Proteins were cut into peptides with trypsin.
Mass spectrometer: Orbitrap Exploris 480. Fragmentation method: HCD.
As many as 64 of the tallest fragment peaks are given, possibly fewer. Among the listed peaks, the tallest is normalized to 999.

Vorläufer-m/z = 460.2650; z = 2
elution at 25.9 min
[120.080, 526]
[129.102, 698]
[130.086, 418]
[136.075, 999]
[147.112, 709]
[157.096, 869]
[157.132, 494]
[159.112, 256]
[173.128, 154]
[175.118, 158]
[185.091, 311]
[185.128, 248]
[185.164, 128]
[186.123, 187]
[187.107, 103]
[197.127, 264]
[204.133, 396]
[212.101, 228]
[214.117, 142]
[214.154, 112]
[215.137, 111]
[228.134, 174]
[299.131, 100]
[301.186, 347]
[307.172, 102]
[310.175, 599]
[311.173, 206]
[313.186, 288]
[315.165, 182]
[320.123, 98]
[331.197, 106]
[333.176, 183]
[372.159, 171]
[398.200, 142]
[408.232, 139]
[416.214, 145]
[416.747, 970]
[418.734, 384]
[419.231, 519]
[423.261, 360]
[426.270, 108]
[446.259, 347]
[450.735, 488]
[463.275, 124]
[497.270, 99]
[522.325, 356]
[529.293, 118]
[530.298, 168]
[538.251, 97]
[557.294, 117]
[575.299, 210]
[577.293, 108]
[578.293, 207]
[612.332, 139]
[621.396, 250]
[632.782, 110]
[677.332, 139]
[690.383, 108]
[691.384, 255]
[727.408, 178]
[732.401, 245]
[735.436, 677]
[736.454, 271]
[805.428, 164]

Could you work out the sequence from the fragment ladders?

Neutral precursor mass: 918.515 Da, from m/z 460.2650 at charge 2+.

Start at 19.018 (water plus a proton) and follow the y series from the C-terminus:
y1 147.112: +128.094 = K
y2 310.175: +163.063 = Y
y3 423.261: +113.086 = L/I
y4 522.325: +99.064 = V
y5 621.396: +99.071 = V
y6 735.436: +114.040 = N
Mass difference, last y ion to MH+: 184.09 = tentatively P + S, order unknown

For the b series, read from the N-terminus and start from a proton (1.007):
b2 185.091: +184.084 = tentatively P + S, order unknown
b3 299.131: +114.040 = N
b4 398.200: +99.069 = V
b5 497.270: +99.070 = V
From: last b ion; to: whole peptide (MH+ - H2O); difference: 404.24 = a stretch that the mass alone does not identify

These steps get as far as (184.084 Da)NVVLYK, leaving the gaps open. Each L may be isoleucine.

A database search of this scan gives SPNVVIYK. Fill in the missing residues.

184.084 Da is SP, whose residues add up to 184.085.
Peptide mass: 918.517 Da (calculated).

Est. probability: 99%
Annotation: 147.112 [y1] | 310.175 [y2] | 423.261 [y3] | 522.325 [y4] | 621.396 [y5] | 735.436 [y6] | 416.747 [y7²⁺] | 185.091 [b2] | 299.131 [b3] | 398.200 [b4] | 497.270 [b5] | 129.102 [y1-H2O] | 130.086 [y1-NH3] | 408.232 [y7-NH3²⁺] | 157.096 [a2] | 313.186 [internal NVV] | 426.270 [internal NVVI] | 136.075 [immonium Y]